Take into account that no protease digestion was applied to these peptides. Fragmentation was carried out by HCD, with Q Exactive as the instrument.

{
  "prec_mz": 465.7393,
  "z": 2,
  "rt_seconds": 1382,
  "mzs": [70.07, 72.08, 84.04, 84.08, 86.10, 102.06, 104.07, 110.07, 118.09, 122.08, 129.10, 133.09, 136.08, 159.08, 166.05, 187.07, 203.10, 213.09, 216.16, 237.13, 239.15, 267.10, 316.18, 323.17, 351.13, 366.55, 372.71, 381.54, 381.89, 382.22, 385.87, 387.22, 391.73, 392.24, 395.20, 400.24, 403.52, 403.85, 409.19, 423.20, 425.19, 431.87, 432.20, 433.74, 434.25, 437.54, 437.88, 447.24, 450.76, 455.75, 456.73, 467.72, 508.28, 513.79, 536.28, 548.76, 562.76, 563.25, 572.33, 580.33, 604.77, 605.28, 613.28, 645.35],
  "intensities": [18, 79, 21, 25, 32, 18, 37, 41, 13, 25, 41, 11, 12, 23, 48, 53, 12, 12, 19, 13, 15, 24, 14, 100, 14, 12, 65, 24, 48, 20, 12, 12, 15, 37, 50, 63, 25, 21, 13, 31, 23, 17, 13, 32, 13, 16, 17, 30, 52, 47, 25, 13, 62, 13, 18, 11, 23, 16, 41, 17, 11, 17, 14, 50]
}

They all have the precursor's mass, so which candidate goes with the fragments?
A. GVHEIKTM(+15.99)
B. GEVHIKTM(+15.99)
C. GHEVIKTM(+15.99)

B (GEVHIKTM(+15.99)). b and y ions with a match: 6 for A, 10 for B and 6 for C.

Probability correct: 99%
Peak annotations: 72.08 [Imm-V], 84.04 [Imm-E-H2O], 84.08 [Imm-K-NH3], 86.10 [Imm-L/I], 102.06 [Imm-E], 110.07 [Imm-H], 159.08 [a2], 166.05 [y1], 187.07 [b2], 203.10 [y2-CH4SO], 267.10 [y2], 323.17 [y5++], 372.71 [y6++], 395.20 [y3], 423.20 [b4], 433.74 [p-CH4SO++], 456.73 [p-H2O++], 508.28 [y4], 536.28 [b5], 645.35 [y5]